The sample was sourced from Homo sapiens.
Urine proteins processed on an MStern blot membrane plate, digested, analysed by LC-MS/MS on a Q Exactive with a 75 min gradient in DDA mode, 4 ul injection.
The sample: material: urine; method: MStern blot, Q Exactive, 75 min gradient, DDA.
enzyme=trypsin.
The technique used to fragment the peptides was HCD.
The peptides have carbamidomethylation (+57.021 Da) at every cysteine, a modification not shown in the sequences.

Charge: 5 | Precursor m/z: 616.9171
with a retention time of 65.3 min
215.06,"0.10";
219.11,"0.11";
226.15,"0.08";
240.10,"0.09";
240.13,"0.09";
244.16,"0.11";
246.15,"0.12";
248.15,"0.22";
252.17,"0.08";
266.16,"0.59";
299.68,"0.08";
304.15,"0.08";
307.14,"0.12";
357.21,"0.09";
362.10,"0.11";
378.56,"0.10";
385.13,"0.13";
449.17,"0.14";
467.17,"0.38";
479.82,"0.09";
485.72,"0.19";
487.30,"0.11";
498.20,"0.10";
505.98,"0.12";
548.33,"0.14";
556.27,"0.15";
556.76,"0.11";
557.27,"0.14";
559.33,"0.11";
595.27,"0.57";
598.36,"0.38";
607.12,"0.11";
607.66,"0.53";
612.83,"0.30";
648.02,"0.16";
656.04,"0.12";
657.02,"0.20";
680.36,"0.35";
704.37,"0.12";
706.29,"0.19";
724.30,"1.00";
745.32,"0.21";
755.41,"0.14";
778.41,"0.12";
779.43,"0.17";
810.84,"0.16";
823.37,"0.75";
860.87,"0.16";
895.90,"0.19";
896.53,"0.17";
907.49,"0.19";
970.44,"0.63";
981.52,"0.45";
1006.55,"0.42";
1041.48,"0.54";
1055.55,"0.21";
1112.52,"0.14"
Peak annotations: 724.30 y5; 823.37 y6; 970.44 y7; 266.16 b2; 595.27 y4; 1041.48 y8; 607.66 b16^3; 981.52 y25^3; 467.17 y3; 680.36 b18^3; 248.15 b2-H2O; 745.32 y12^2; 1055.55 b19^2; 485.72 y7^2; 895.90 y15^2; 706.29 y5-H2O; 810.84 y13^2; 557.27 y9^2 M+1; 449.17 DDFA internal; 1112.52 y9; 246.15 b4^2; 307.14 y2; 487.30 b13^3; 556.76 y9^2; 362.10 MDD internal; 219.11 FA internal; 226.15 KP internal
Possible sequences:
#1 HKPKATKEQLKAVMDDFAAFVEKCCK at M+1 (90%)
Modified residues: only the fixed ones
Theoretical neutral mass: 3078.5453 Da
Matched intensity: 65%
Cleavages seen: 15 of 25
Protein: Albumin (ALB, P02768)
Location: 559-584
Organism: Homo sapiens
Observed mass: 3079.549 Da (M+1 peak)